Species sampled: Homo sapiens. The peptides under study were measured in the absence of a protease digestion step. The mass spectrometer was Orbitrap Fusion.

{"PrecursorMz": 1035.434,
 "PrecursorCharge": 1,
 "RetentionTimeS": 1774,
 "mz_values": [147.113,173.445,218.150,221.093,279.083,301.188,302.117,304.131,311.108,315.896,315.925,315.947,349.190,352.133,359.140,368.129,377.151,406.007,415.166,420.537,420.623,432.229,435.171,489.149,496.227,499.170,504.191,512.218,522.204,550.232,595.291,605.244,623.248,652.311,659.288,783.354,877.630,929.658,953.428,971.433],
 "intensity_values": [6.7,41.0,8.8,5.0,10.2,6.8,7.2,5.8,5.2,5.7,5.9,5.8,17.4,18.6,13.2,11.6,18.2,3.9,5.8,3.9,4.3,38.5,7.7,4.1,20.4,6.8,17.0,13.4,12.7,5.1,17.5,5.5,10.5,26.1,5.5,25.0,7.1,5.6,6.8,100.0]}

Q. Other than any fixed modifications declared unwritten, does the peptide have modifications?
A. Yes. The peptide carries the following: oxidation on M6.

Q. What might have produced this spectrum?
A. STMGYM[+15.9949]MAK
Match confidence: fairly high
Lower-ranked matches: STMGYMM[+15.9949]AK, very low
Positional isomers that this scan does not fully resolve.

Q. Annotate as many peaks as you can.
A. 147.113: y1 | 218.150: y2 | 349.190: y3 | 359.140: b4-H2O | 377.151: b4 | 432.229: y4-CH4SO | 496.227: y4 | 522.204: b5-H2O | 595.291: y5-CH4SO | 623.248: b6-CH4SO | 652.311: y6-CH4SO | 659.288: y5 | 783.354: y7-CH4SO | 971.433: parent-CH4SO

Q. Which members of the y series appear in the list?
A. y1, y2, y3, y4 and y5.